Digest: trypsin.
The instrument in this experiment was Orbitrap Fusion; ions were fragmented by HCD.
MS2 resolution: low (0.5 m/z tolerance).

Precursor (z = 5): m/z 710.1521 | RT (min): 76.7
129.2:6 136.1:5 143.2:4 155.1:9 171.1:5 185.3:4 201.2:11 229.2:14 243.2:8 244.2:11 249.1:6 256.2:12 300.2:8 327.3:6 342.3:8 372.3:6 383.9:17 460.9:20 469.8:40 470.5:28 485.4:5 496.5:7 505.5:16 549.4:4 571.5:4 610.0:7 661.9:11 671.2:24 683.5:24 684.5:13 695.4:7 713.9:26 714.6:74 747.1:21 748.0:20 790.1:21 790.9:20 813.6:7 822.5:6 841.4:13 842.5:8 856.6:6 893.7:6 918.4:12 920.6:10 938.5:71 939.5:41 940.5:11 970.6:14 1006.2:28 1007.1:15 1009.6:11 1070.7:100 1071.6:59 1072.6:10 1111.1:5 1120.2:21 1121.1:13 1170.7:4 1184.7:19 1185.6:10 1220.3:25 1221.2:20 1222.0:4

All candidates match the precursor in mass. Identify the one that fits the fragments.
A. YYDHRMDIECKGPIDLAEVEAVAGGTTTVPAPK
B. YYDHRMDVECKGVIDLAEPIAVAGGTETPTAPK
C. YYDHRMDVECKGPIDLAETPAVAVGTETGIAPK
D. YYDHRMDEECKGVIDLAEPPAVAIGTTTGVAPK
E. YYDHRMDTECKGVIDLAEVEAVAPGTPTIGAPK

Candidate E: YYDHRMDTECKGVIDLAEVEAVAPGTPTIGAPK.

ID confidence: near certain, 99%
Peak assignments:
| m/z | ion |
|---|---|
| 129.2 | y1-18 |
| 243.2 | y5^2 |
| 244.2 | y2 |
| 327.3 | b2 |
| 342.3 | y7^2 |
| 372.3 | y4 |
| 469.8 | y10^2 |
| 485.4 | y5 |
| 505.5 | y11^2 |
| 671.2 | b17^3 |
| 683.5 | y7 |
| 684.5 | y7 13C |
| 747.1 | b19^3 |
| 790.1 | b20^3 |
| 822.5 | y25^3 |
| 841.4 | y9 |
| 842.5 | y9 13C |
| 918.4 | y19^2 |
| 920.6 | y10-18 |
| 938.5 | y10 |
| 939.5 | y10 13C |
| 970.6 | b16^2 |
| 1006.2 | b17^2 |
| 1009.6 | y11 |
| 1070.7 | b18^2 |
| 1111.1 | b19-18^2 |
| 1120.2 | b19^2 |
| 1184.7 | b20^2 |
| 1220.3 | b21^2 |